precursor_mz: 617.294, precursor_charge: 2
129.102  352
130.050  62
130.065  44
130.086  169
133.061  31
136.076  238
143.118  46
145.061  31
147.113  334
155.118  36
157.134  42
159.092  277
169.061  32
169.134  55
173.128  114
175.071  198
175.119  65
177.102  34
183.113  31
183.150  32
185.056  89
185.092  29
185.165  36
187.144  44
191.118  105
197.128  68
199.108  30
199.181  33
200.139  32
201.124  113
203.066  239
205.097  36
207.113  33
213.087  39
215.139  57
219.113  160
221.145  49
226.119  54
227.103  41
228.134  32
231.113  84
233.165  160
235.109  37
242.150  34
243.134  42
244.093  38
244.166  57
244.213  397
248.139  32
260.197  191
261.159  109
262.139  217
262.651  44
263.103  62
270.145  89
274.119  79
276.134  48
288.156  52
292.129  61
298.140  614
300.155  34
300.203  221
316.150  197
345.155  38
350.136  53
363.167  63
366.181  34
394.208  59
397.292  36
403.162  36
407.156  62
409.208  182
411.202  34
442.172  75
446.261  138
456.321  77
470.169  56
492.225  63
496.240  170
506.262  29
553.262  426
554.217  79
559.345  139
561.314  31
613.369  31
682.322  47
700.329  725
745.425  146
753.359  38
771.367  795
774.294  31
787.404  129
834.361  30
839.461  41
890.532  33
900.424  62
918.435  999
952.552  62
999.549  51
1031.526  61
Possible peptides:
1) DSIFAFGSFDK [0.99]
PTMs: none
Molecular formula: C58H80N12O18
Calculated mass: 1232.5714 Da
Share of listed intensity explained: 64%
Backbone bonds with an ion: 9 of 10
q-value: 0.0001
Protein's organism: Entamoeba histolytica
Measured neutral mass: 1232.573 Da
Peaks accounted for:
147.11  y1+
262.14  y2+
409.21  y3+
496.24  y4+
553.26  y5+
700.33  y6+
771.37  y7+
918.44  y8+
1031.53  y9+
203.07  b2+
316.15  b3+
129.10  y1-H2O+
130.09  y1-NH3+
682.32  y6-H2O+
753.36  y7-H2O+
900.42  y8-H2O+
185.06  b2-H2O+
298.14  b3-H2O+
175.07  a2+
288.16  a3+
145.06  internal GS
173.13  internal SI-CO
177.10  internal FG-CO
183.11  internal SI-H2O
191.12  internal FA-CO
201.12  internal SI
205.10  internal FG
207.11  internal SF-CO
219.11  internal FA
233.17  internal IF-CO
235.11  internal SF
261.16  internal IF
263.10  internal FD
274.12  internal FGS-H2O
276.13  internal AFG
292.13  internal FGS
350.14  internal SFD
363.17  internal AFGS
366.18  internal FAF
407.16  internal GSFD

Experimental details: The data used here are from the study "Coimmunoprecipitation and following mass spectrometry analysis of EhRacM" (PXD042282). This sample is of Entamoeba histolytica HM-1:IMSS origin. Sample details: strain: HM-1:IMSS; material: trophozoites; genotype: empty vector (pEhEx-HA mock); treatment: DSP crosslinking; medium: BIS medium; extract: anti-HA co-immunoprecipitation eluate. Proteolysis: trypsin. Source instrument: Orbitrap Fusion Lumos.